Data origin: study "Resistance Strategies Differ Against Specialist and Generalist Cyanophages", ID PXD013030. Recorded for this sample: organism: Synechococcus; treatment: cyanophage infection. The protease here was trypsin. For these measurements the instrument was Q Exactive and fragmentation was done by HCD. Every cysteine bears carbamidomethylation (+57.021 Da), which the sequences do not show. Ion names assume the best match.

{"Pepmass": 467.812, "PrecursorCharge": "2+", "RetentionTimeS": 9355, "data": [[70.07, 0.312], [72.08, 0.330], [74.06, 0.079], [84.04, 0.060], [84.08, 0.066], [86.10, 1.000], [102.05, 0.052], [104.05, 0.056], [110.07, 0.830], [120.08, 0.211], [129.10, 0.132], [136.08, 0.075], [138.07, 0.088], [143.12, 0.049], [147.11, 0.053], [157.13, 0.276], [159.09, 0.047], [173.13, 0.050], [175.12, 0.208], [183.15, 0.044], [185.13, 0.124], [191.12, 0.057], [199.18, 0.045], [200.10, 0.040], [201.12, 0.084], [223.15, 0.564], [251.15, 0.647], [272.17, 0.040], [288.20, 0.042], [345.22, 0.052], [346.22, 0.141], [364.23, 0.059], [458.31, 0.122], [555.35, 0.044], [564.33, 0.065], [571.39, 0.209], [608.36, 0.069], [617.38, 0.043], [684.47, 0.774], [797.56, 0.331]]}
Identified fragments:
imm. L/I: 86.10
imm. H: 110.07
y1: 175.12
a2: 223.15
b2: 251.15
y2: 288.20
b3-H2O: 346.22
b3: 364.23
y4: 458.31
y5: 571.39
y6: 684.47
y7: 797.56
Candidate: HLLLGLIR (firm, 99%)
Modifications: none
Observed mass: 933.609 Da
Termini: one end was not made by the enzyme